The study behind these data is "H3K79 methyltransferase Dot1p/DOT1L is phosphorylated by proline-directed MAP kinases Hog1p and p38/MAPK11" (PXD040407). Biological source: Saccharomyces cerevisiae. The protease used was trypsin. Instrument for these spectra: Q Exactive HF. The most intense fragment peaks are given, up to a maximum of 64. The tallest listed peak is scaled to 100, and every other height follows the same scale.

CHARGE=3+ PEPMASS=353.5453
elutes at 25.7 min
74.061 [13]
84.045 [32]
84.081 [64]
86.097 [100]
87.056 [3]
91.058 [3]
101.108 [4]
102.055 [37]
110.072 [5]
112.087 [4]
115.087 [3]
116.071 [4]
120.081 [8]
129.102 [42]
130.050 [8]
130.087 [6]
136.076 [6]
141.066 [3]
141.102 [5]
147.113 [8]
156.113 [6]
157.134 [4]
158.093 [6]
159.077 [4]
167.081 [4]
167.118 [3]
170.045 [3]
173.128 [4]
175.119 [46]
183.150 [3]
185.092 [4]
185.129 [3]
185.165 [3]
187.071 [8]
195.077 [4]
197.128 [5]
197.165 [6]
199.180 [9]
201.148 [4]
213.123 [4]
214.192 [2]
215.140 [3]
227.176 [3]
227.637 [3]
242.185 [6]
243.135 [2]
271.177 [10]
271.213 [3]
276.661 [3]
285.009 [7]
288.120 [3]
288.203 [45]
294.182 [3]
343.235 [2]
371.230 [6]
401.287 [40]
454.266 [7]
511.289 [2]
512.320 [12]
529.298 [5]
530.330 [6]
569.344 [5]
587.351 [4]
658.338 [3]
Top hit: KIETGELIR
Confidence in the match: very strong
Mods: none | Calculated monoisotopic mass: 1057.6132 Da | Precursor error: +0.9 ppm | Protein: RHO1 GDP-GTP exchange protein 2 (ROM2, P51862) | Protein's organism: Saccharomyces cerevisiae
Annotated peaks: L/I immonium at 86.097, K-NH3 immonium at 84.081, y1 at 175.119, y2 at 288.203, y3 at 401.287, E immonium at 102.055, E-H2O immonium at 84.045, T immonium at 74.061, y4-H2O at 512.320, y2-NH3 at 271.177, int LI-CO at 199.180, int GE at 187.071, b4-H2O at 454.266, y1-NH3 at 158.093, y4 at 530.330, b3 at 371.230, b2 at 242.185, y5-H2O at 569.344, b5 at 529.298, int TG at 159.077, y5 at 587.351, R-NH3 immonium at 112.087, y3^2 at 201.148, a1 at 101.108, b6 at 658.338, b4-H2O^2 at 227.637, int LI at 227.176, int ETG at 288.120, y5^2 at 294.182, int TG-H2O at 141.066, int IE-CO at 215.140, a3 at 343.235, int IE at 243.135, a2 at 214.192, b5-H2O at 511.289